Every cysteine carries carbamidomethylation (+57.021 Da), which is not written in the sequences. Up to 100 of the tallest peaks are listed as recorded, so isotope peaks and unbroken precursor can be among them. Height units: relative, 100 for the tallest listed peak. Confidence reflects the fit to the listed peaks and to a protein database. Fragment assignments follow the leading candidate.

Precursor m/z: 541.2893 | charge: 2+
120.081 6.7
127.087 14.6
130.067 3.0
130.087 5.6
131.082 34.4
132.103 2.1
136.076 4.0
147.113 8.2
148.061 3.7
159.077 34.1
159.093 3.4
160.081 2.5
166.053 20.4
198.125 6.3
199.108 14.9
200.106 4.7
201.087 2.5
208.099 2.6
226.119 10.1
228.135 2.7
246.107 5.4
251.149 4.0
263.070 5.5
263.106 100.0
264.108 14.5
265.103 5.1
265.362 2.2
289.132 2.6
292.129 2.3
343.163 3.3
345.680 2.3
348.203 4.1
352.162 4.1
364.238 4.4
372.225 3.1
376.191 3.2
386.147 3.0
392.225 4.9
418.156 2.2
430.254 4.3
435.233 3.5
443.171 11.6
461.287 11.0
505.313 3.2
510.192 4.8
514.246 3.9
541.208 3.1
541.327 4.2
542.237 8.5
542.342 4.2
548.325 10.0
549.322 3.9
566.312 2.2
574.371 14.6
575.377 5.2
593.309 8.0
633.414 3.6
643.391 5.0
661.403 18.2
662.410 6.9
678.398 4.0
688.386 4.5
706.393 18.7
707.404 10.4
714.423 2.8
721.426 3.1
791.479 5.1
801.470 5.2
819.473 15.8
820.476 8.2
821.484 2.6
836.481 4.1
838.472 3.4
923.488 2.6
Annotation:
a2+	131.082
b2+	159.077
b2+ isotope	160.081
y1+	166.053
y2-CH4SO+	199.108
b3+	246.107
IH internal	251.149
y2+	263.106
y2+ isotope	264.108
b4+	343.163
PIH internal	348.203
IHL internal	364.238
y3+	376.191
SPIH internal	435.233
PIHL internal	461.287
PIHLL internal	574.371
PIHLL internal isotope	575.377
b6+	593.309
a7+	678.398
b7-H2O+	688.386
b7+	706.393
a8+	791.479
b8-H2O+	801.470
b8+	819.473
b8+ isotope	820.476
b8+ 2nd isotope	821.484
y7+	836.481
y8+	923.488
Peptide matches:
1. SASPIHLLPM[Oxidation], probability 0.98
Molecular formula: C48H80N12O14S
Monoisotopic mass: 1080.5638 Da
Mass error: +0.3 ppm
Intensity explained: 60%
Backbone bonds with an ion: 7 of 9
Protein match: DNA, SC005 (AO090005000897, Q2URB2)
Species: Aspergillus oryzae
Observed mass: 1080.564 Da
Order taken from the database: S1-A2, I5-H6

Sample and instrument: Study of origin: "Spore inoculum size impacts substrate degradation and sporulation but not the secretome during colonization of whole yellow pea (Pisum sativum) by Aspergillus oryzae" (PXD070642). Organisms in this study: Lathyrus oleraceus and Aspergillus oryzae RIB40. The sample: material: aqueous extract of colonized pea; time: 7 days; medium: whole yellow pea (solid-state fermentation). The digestion used trypsin. The data come from Orbitrap Exploris 480.